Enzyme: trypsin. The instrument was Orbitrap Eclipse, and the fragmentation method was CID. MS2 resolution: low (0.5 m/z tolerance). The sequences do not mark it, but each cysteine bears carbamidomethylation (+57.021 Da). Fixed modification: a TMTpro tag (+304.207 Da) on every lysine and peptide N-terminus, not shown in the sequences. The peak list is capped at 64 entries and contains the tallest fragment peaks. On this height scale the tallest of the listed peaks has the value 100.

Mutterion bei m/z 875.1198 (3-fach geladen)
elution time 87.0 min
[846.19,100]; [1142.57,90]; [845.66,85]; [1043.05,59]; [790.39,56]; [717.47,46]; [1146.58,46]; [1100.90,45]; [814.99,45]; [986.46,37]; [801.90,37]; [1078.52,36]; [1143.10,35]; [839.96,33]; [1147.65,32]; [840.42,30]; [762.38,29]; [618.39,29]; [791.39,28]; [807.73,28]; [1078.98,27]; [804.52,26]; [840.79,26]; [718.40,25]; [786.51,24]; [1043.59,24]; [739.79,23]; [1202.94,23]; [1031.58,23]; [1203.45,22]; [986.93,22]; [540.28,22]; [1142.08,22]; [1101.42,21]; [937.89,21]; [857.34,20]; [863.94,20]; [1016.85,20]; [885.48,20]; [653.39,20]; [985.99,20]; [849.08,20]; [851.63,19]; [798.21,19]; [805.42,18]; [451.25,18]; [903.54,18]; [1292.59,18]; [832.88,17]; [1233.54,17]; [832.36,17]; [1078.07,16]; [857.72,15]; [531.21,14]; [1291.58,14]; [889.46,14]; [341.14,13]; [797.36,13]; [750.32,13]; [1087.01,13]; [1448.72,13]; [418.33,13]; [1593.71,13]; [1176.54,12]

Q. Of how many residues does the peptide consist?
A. 21 residues in total.

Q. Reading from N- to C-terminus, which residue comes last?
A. A = alanine.

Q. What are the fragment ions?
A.
341.14  y3
540.28  y5
653.39  y6
790.39  y7
889.46  y8
531.21  y10++
1176.54  y11
1291.58  y12
739.79  y13++
418.33  b1
618.39  b3
717.47  b4
804.52  b5
903.54  b6
1031.58  b7
1146.58  b8
832.88  b12++
986.46  b15++
1043.05  b16++
1078.52  b17++
1142.57  b18++
807.73  b19+++
845.66  b20+++
451.25  y4-H2O
786.51  b5-H2O
885.48  b6-H2O
718.40  b4 M+1
791.39  y7 M+1
1147.65  b8 M+1

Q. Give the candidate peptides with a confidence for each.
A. LTVVSVQDWDDTAVHIAQHNA [firm, 99%]

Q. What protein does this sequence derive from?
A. Iron-sulfur cluster assembly protein SufD (KY5_1845c, A0A291Q5V2), residues 181 to 201.

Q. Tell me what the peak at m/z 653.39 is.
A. m/z 653.39 represents y6, namely the last 6 residues (IAQHNA), charge 1+.